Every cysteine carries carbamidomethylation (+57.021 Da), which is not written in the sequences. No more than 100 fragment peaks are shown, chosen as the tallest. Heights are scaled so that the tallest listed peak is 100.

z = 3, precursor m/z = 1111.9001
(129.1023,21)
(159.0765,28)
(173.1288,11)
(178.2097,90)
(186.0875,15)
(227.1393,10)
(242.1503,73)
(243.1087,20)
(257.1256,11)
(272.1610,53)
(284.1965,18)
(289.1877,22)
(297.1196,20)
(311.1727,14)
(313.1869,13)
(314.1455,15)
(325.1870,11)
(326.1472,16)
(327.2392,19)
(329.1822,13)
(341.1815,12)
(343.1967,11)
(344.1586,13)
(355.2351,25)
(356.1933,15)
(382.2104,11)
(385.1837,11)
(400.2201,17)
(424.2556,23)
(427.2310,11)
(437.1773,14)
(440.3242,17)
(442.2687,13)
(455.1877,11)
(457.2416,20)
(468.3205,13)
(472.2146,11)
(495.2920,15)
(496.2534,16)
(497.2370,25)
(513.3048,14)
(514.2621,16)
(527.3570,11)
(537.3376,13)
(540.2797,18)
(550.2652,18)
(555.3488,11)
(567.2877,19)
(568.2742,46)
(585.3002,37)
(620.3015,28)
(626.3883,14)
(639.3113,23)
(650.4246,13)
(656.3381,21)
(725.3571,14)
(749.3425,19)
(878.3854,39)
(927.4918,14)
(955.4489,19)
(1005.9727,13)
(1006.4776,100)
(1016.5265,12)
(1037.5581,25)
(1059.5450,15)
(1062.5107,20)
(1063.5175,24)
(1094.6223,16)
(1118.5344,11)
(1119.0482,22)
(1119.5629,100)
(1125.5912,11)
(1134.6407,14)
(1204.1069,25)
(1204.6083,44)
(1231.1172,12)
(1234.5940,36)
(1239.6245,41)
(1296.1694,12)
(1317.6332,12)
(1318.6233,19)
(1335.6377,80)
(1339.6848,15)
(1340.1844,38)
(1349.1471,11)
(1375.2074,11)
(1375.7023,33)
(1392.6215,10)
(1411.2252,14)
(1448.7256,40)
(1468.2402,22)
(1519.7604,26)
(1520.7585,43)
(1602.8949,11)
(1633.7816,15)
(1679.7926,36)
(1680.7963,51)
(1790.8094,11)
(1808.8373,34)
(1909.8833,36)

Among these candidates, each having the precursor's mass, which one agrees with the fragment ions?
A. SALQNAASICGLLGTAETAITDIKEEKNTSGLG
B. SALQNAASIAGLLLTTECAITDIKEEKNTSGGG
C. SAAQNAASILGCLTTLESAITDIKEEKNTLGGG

SALQNAASIAGLLLTTECAITDIKEEKNTSGGG, listed as B. A count of matched b and y ions gives 11 for A, 28 for B and 4 for C.

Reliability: confident, 99%
Identified fragments: 159.0765 [b2], 186.0875 [int(NA)], 242.1503 [int(LQ)], 243.1087 [int(QN)], 257.1256 [int(NAA)], 272.1610 [b3], 284.1965 [int(GLL)], 313.1869 [int(ALQ)], 314.1455 [int(QNA)], 329.1822 [int(SIAG)], 343.1967 [int(AASI)], 344.1586 [int(NAAS)], 355.2351 [int(IAGL)], 356.1933 [int(LQN)], 382.2104 [b4-18], 385.1837 [int(QNAA)], 400.2201 [b4], 427.2310 [int(ALQN)], 496.2534 [b5-18], 497.2370 [b5-17], 514.2621 [b5], 567.2877 [b6-18], 568.2742 [b6-17], 585.3002 [b6], 620.3015 [y7], 639.3113 [b7-17], 656.3381 [b7], 725.3571 [b8-18], 749.3425 [y8], 878.3854 [y9], 927.4918 [b10], 955.4489 [y18^2], 1005.9727 [y19^2], 1006.4776 [y10], 1062.5107 [y20^2], 1119.0482 [y21^2], 1119.5629 [y11], 1204.1069 [y23^2], 1204.6083 [y23^2 13C], 1231.1172 [y24-17^2], 1234.5940 [y12], 1239.6245 [y24^2], 1296.1694 [y25^2], 1317.6332 [y13-18], 1318.6233 [y13-17], 1335.6377 [y13], 1339.6848 [y26^2], 1340.1844 [y26^2 13C], 1375.2074 [y27^2], 1375.7023 [y27^2 13C], 1448.7256 [y14], 1519.7604 [y15], 1520.7585 [y15 13C], 1679.7926 [y16], 1680.7963 [y16 13C], 1808.8373 [y17], 1909.8833 [y18]